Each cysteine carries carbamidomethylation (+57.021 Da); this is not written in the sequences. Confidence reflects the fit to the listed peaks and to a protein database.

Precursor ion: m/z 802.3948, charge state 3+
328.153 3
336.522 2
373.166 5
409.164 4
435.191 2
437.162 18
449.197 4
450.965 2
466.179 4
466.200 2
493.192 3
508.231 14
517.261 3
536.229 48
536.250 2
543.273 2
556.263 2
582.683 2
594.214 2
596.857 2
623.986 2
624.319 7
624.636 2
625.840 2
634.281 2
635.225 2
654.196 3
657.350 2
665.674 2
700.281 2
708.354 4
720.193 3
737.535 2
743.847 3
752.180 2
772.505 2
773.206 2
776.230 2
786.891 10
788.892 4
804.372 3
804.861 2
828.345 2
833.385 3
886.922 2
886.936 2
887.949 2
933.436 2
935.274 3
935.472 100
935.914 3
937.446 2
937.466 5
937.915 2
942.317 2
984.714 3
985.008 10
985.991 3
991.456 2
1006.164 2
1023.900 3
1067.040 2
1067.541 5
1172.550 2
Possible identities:
1. ASDYVPSLSAPQRPPGTTQNYR 0.60
2. none of these 0.40
Precursor neutral mass: 2404.163 Da
Peaks accounted for:
328.153 3 n/a
336.522 2 n/a
373.166 5 n/a
409.164 4 n/a
435.191 2 y(3)-17
437.162 18 b(4)
449.197 4 n/a
450.965 2 n/a
466.179 4 n/a
466.200 2 n/a
493.192 3 n/a
508.231 14 a(5)
517.261 3 n/a
536.229 48 b(5)
536.250 2 n/a
543.273 2 n/a
556.263 2 n/a
582.683 2 n/a
594.214 2 n/a
596.857 2 n/a
623.986 2 n/a
624.319 7 n/a
624.636 2 n/a
625.840 2 n/a
634.281 2 n/a
635.225 2 n/a
654.196 3 n/a
657.350 2 n/a
665.674 2 n/a
700.281 2 n/a
708.354 4 n/a
720.193 3 n/a
737.535 2 n/a
743.847 3 n/a
752.180 2 n/a
772.505 2 n/a
773.206 2 n/a
776.230 2 n/a
786.891 10 y(14)^2+
788.892 4 n/a
804.372 3 n/a
804.861 2 n/a
828.345 2 n/a
833.385 3 b(8)
886.922 2 n/a
886.936 2 y(16)^2+
887.949 2 n/a
933.436 2 n/a
935.274 3 n/a
935.472 100 y(17)^2+
935.914 3 n/a
937.446 2 n/a
937.466 5 n/a
937.915 2 n/a
942.317 2 n/a
984.714 3 n/a
985.008 10 y(18)^2+
985.991 3 n/a
991.456 2 b(10)
1006.164 2 n/a
1023.900 3 n/a
1067.040 2 n/a
1067.541 5 n/a
1172.550 2 y(10)-17

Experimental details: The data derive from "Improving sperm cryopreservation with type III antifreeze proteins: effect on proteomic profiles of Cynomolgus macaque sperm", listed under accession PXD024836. Sample conditions: organism: Macaca fascicularis; material: sperm. Enzyme used for proteolysis: trypsin. The data come from timsTOF Pro.